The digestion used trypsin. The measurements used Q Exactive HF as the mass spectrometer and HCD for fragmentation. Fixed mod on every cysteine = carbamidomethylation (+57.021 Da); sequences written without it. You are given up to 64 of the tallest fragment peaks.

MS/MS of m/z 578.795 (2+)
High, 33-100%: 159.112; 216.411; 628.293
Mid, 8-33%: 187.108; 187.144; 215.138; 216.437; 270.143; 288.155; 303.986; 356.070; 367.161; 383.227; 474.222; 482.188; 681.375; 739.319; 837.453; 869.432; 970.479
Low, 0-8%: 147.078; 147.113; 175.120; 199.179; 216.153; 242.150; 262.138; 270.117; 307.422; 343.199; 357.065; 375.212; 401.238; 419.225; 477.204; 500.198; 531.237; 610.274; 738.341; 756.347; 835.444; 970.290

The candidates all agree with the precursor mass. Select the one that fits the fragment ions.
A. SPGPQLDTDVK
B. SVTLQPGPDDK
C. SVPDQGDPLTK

Answer: B
Matched b and y ions by option: 1 for A, 11 for B and 3 for C.

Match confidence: 0.99
Labelled peaks: y1 (147.113), a2 (159.112), b2 (187.108), int(TL-CO) (187.144), int(TL) (215.138), int(LQ) (242.150), y2 (262.138), b3-H2O (270.143), b3 (288.155), int(TLQ) (343.199), int(PGPD) (367.161), b4-H2O (383.227), b4 (401.238), y4 (474.222), int(PGPDD) (482.188), y5 (531.237), y6-H2O (610.274), y6 (628.293), y7-H2O (738.341), y7-NH3 (739.319), y7 (756.347), y8 (869.432), y9 (970.479)